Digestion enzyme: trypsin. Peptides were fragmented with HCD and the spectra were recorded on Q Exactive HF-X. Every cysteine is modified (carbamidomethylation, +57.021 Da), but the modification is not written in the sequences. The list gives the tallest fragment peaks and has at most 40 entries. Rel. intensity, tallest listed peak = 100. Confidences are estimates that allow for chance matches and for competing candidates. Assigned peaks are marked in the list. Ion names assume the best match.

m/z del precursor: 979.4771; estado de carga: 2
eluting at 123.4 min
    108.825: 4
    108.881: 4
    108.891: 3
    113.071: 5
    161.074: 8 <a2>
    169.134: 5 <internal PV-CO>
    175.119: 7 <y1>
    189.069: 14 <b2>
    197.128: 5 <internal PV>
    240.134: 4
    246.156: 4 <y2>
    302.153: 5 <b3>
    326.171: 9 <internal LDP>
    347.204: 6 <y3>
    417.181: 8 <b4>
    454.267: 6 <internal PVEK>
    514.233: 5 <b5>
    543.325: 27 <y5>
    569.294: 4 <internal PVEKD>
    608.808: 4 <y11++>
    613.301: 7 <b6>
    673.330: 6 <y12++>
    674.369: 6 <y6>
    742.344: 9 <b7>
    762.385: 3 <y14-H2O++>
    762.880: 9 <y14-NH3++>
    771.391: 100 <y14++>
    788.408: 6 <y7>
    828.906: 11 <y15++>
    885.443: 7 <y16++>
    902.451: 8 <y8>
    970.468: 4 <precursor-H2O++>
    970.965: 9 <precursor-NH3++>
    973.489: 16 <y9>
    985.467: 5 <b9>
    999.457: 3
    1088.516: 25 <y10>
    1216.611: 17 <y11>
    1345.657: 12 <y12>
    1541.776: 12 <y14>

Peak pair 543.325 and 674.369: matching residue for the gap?
The separation is 131.044, consistent with methionine (M) at residue mass 131.040.

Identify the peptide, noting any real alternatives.
GMLDPVEKDANNMPVTAR, probability 0.99

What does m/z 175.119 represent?
The m/z 175.119 peak is y1, meaning the last residue (R), charge 1+.